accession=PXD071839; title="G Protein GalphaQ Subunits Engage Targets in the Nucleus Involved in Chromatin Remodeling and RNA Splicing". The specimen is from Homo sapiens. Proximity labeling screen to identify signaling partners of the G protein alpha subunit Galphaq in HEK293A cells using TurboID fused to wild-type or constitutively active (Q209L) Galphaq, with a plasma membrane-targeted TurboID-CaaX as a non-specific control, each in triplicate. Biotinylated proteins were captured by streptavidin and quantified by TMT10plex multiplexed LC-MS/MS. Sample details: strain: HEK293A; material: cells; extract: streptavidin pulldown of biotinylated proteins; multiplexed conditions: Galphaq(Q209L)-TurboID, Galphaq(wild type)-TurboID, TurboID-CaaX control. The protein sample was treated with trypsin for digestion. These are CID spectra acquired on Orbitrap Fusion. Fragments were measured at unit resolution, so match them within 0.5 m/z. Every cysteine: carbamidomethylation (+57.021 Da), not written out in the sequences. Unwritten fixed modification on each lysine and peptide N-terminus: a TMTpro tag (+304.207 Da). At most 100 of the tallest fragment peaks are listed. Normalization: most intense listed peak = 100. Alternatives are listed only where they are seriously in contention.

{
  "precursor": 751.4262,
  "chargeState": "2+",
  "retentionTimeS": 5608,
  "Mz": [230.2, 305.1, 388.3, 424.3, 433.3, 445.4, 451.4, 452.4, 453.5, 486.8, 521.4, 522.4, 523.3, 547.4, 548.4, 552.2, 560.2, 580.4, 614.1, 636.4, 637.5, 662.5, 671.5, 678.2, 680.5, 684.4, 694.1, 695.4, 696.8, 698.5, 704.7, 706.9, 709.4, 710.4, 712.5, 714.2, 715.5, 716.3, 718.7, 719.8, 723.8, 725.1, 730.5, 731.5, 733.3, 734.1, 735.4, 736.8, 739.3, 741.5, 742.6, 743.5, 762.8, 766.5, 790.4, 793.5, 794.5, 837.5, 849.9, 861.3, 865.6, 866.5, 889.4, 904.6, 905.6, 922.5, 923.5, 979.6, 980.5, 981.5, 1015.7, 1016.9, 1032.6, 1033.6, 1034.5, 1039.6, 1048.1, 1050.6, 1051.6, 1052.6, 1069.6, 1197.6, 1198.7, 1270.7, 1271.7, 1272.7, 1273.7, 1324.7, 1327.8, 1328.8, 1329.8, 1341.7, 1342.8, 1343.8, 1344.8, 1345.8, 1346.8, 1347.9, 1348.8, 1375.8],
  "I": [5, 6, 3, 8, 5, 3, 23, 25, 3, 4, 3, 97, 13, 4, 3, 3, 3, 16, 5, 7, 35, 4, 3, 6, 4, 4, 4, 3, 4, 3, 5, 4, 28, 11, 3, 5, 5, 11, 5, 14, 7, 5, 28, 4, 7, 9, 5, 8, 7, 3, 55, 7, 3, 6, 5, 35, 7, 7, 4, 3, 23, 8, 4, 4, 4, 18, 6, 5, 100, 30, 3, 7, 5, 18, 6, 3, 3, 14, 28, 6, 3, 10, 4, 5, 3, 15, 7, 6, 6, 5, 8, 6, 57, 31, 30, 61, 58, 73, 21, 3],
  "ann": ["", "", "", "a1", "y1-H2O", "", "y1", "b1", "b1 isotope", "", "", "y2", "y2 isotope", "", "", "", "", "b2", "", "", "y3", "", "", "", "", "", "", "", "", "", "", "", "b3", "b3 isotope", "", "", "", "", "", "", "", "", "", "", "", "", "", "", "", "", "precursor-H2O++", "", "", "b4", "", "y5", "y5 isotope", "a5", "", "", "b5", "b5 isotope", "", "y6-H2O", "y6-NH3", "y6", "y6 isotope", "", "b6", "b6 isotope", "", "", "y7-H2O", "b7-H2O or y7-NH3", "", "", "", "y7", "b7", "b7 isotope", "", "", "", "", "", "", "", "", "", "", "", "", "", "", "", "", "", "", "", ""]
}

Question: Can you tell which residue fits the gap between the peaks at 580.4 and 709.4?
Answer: For a gap of 129.0, the match is glutamate (E), with residue mass 129.0.

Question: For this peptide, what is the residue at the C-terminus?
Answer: K = lysine.

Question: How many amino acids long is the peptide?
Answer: Length: 8 residues.

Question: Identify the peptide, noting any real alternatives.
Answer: FQEGVDAK [99%]

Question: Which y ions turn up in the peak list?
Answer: y1, y2, y3, y5, y6 and y7.

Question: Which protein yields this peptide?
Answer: Junctophilin-1 (JPH1, Q9HDC5), residues 428 to 435.